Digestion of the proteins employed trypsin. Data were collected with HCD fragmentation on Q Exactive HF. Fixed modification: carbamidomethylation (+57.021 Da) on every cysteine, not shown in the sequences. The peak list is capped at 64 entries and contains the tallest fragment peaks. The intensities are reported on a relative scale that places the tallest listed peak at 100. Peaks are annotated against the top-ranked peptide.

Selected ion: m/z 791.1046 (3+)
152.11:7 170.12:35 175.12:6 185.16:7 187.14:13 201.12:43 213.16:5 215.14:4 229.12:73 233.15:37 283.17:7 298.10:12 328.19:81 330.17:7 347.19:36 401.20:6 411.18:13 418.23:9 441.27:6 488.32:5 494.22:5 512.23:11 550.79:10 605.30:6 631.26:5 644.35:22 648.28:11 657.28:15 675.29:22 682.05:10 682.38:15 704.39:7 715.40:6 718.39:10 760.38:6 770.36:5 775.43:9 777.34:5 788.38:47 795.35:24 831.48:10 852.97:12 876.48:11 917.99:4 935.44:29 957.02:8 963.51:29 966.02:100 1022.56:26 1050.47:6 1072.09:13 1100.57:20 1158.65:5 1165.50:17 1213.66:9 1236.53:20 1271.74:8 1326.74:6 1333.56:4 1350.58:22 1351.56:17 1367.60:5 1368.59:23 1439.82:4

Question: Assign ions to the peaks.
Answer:
mz,ion
175.12,y1
488.32,y4
704.39,y6
775.43,y7
876.48,y8
963.51,y9
1100.57,y10
550.79,y10(2+)
1213.66,y11
1326.74,y12
1439.82,y13
852.97,y15(2+)
966.02,y17(2+)
1022.56,y18(2+)
682.05,y18(3+)
1072.09,y19(2+)
229.12,b2
328.19,b3
441.27,b4
1158.65,b10
1271.74,b11
957.02,y17-H2O(2+)
201.12,a2
185.16,internal IV-CO
213.16,internal IV
330.17,internal SEI
401.20,internal ASEI
605.30,internal PEHQL
718.39,internal PEHQLL
682.38,y18(3+) 13C

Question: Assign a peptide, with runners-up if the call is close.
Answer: DIVLPEHQLLLHSTASEISIR
Conf.: 99%